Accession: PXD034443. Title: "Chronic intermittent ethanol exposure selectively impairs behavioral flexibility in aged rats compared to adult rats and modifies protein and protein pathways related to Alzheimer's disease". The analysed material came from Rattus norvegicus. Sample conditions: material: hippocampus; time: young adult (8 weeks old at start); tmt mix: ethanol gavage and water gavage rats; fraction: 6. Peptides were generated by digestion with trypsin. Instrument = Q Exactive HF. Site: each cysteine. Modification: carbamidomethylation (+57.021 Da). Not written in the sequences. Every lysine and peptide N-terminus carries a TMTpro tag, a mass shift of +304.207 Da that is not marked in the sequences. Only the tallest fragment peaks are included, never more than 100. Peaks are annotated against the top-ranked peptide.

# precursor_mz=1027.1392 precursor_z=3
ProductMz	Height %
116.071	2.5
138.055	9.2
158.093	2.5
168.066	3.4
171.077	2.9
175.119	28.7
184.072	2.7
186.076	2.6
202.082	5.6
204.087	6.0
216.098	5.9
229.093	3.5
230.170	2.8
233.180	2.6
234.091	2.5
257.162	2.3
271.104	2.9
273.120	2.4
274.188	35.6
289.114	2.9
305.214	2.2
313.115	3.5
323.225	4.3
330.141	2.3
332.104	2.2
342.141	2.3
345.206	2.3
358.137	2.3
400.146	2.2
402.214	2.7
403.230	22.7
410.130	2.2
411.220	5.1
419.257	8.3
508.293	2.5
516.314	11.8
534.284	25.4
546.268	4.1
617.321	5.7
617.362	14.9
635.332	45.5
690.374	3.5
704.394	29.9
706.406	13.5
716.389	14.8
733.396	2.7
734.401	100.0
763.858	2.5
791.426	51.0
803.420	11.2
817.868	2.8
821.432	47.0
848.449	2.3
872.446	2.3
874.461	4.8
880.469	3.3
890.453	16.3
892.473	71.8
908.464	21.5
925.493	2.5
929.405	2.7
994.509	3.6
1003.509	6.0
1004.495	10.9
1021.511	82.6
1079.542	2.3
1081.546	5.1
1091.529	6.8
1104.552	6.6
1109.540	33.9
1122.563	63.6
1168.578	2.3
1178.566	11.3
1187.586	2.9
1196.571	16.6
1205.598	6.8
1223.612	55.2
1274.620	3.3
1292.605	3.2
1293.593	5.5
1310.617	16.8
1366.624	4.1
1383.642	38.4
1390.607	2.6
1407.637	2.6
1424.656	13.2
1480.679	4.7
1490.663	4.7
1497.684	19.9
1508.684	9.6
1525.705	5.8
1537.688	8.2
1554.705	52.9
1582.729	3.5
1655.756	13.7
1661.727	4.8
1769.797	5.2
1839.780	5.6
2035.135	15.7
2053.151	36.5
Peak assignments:
mz,ion
158.093,y1-NH3
175.119,y1
184.072,int SN-H2O
202.082,int SN
216.098,int NT
229.093,int NN
257.162,y2-NH3
271.104,int SSN-H2O
273.120,int NTG
274.188,y2
289.114,int SSN
305.214,tag ion
330.141,int NNT
332.104,int GNC
403.230,y3
419.257,b1
516.314,y4
534.284,b2
617.321,b3-H2O
617.362,y5
635.332,b3
704.394,y6
706.406,a4
716.389,b4-H2O
734.401,b4
791.426,y7
803.420,b5-H2O
821.432,b5
874.461,y8-H2O
880.469,a6
890.453,b6-H2O
892.473,y8
908.464,b6
1003.509,y9-H2O
1004.495,b7-H2O
1021.511,y9
1081.546,a8
1091.529,b8-H2O
1104.552,y10-H2O
1109.540,b8
1122.563,y10
1168.578,a9
1178.566,b9-H2O
1196.571,b9
1205.598,y11-H2O
1223.612,y11
1292.605,b10-H2O
1293.593,b10-NH3
1310.617,b10
1366.624,y12-NH3
1383.642,y12
1407.637,b11-NH3
1424.656,b11
1497.684,y13
1508.684,b12-NH3
1525.705,b12
1537.688,y14-NH3
1554.705,y14
1582.729,b13
1655.756,y15
1769.797,y16
1839.780,b15-NH3
Candidate sequences:
* NDTVSSNSSNNTGNCTTETSSTLEVR, 99%
Monoisotopic mass: 3078.3968 Da | Share of listed intensity explained: 87% | Bond coverage: 24 of 25 | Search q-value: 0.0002 | Protein's organism: Rattus norvegicus | Observed mass: 3078.396 Da